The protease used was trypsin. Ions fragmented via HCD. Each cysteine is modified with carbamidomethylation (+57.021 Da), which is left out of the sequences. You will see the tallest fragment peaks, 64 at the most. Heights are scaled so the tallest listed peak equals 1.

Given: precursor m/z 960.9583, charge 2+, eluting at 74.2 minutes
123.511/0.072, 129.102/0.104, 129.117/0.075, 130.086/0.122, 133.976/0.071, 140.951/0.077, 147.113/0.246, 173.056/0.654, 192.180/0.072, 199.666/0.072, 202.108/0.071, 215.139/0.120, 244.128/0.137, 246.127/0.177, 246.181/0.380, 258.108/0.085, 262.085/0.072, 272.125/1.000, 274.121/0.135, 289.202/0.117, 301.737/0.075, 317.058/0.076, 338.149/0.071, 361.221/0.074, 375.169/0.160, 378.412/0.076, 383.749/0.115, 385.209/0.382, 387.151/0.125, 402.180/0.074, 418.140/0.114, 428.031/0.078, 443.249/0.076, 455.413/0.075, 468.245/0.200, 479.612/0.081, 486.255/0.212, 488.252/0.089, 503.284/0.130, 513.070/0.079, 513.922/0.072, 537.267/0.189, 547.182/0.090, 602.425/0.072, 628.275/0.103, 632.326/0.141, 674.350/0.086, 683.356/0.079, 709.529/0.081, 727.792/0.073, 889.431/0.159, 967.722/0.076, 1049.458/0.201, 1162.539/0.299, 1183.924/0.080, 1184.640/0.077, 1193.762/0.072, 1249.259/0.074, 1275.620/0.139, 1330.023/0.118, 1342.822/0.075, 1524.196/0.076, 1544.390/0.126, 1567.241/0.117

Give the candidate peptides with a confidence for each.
{"[Carbamyl]-EVLTCILCQEEQEVK": "99%"}

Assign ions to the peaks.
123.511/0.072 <?>, 129.102/0.104 <y1-H2O+>, 129.117/0.075 <?>, 130.086/0.122 <y1-NH3+>, 133.976/0.071 <?>, 140.951/0.077 <?>, 147.113/0.246 <y1+>, 173.056/0.654 <b1+>, 192.180/0.072 <?>, 199.666/0.072 <?>, 202.108/0.071 <?>, 215.139/0.120 <int. LT>, 244.128/0.137 <a2+>, 246.127/0.177 <int. CI-CO>, 246.181/0.380 <y2+>, 258.108/0.085 <int. QE>, 262.085/0.072 <int. TC>, 272.125/1.000 <b2+>, 274.121/0.135 <int. CI>, 289.202/0.117 <?>, 301.737/0.075 <?>, 317.058/0.076 <?>, 338.149/0.071 <?>, 361.221/0.074 <?>, 375.169/0.160 <int. LTC>, 378.412/0.076 <?>, 383.749/0.115 <?>, 385.209/0.382 <b3+>, 387.151/0.125 <int. QEE>, 402.180/0.074 <int. LCQ>, 418.140/0.114 <int. CQE>, 428.031/0.078 <?>, 443.249/0.076 <?>, 455.413/0.075 <?>, 468.245/0.200 <b4-H2O+>, 479.612/0.081 <?>, 486.255/0.212 <b4+>, 488.252/0.089 <int. LTCI>, 503.284/0.130 <y4+>, 513.070/0.079 <?>, 513.922/0.072 <?>, 537.267/0.189 <?>, 547.182/0.090 <int. CQEE>, 602.425/0.072 <?>, 628.275/0.103 <b5-H2O+>, 632.326/0.141 <y5+>, 674.350/0.086 <?>, 683.356/0.079 <?>, 709.529/0.081 <?>, 727.792/0.073 <?>, 889.431/0.159 <y7+>, 967.722/0.076 <?>, 1049.458/0.201 <y8+>, 1162.539/0.299 <y9+>, 1183.924/0.080 <?>, 1184.640/0.077 <?>, 1193.762/0.072 <?>, 1249.259/0.074 <?>, 1275.620/0.139 <y10+>, 1330.023/0.118 <?>, 1342.822/0.075 <?>, 1524.196/0.076 <?>, 1544.390/0.126 <?>, 1567.241/0.117 <?>

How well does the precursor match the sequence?
With a calculated m/z of 960.9557, the error comes to +2.7 ppm.

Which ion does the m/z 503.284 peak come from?
That peak, m/z 503.284, is y4+: the last 4 residues (QEVK), charge 1+.

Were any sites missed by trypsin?
None present.

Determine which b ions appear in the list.
b1, b2, b3 and b4.